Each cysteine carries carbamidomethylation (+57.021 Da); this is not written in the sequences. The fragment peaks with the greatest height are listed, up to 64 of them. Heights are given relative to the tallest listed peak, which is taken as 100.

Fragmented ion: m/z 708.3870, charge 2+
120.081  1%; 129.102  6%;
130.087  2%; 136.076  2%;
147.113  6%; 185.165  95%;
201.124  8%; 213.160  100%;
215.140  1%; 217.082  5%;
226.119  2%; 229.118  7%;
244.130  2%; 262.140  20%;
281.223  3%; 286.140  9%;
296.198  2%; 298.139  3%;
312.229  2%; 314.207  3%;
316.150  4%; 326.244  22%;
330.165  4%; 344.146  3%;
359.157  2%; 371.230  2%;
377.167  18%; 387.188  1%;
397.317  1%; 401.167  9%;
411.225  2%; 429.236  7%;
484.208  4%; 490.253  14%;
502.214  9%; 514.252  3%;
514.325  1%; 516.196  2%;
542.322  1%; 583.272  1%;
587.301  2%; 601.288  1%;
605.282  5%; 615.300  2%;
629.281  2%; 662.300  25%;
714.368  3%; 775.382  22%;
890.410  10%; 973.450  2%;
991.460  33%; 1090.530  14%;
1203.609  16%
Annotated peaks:
147.113	y1 +K
262.140	y2 +D
377.167	y3 +D
490.253	y4 +I
605.282	y5 +D
662.300	y6 +G
775.382	y7 +I
890.410	y8 +D
991.460	y9 +T
1090.530	y10 +V
1203.609	y11 +L
213.160	b2 +IV
326.244	b3 +L
129.102	y1-H2O
130.087	y1-NH3
244.130	y2-H2O
359.157	y3-H2O
973.450	y9-H2O
185.165	a2
201.124	int VT
217.082	int TD
229.118	int DI
286.140	int DIG
296.198	int LVT-H2O
298.139	int VTD-H2O
312.229	int VLV
314.207	int LVT
316.150	int VTD
330.165	int TDI
344.146	int DID
387.188	int TDIG
401.167	int DIGD
429.236	int LVTD
Matches:
1. IVLVTDIGDIDDK (confident)
Monoisotopic mass: 1414.7555 Da | Share of listed intensity explained: 91% | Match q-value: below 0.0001 | Protein: BMP family ABC transporter substrate-binding protein (FUT82_12460, A0AAE6M7N3) | Position in protein: 35-47 | Stretches of unproven order: I1-V2

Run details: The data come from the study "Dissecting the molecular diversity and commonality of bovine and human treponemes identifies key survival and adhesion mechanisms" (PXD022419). Sample details: material: cell pellet. enzyme=trypsin. Acquisition was done on Q Exactive.